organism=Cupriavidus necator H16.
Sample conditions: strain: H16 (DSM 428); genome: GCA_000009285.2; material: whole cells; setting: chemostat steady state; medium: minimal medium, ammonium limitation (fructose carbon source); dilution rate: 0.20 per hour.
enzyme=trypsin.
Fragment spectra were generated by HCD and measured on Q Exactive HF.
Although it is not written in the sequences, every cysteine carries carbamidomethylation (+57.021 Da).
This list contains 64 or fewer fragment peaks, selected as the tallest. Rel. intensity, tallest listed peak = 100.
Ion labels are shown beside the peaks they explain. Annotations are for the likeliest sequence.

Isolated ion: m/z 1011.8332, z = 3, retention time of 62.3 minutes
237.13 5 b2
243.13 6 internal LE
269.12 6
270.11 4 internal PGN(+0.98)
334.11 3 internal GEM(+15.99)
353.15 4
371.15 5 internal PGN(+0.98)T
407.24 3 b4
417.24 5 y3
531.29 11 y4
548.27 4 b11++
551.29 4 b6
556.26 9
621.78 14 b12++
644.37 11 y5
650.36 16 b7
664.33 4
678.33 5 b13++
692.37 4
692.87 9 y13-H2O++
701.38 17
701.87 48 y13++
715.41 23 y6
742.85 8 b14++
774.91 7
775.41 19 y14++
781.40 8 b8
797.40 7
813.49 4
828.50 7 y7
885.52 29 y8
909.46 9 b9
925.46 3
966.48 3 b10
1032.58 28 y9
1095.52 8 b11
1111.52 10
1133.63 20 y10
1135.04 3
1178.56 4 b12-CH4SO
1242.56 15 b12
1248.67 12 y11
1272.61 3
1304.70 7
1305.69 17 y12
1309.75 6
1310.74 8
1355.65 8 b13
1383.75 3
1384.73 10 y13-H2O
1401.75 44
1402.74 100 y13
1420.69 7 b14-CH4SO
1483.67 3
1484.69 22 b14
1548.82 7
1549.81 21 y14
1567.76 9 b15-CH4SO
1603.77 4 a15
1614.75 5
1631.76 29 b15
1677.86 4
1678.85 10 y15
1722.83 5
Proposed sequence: VHGLSGVMQGEM(+15.99)LEFPGN(+0.98)TFGLALNLER (0.80); alternatively VHGLSGVM(+15.99)QGEMLEFPGN(+0.98)TFGLALNLER (0.15)
Too few site-determining ions to place the modification firmly.
Source protein: ATP synthase subunit alpha (atpA, Q0K5M5)
Species: Cupriavidus necator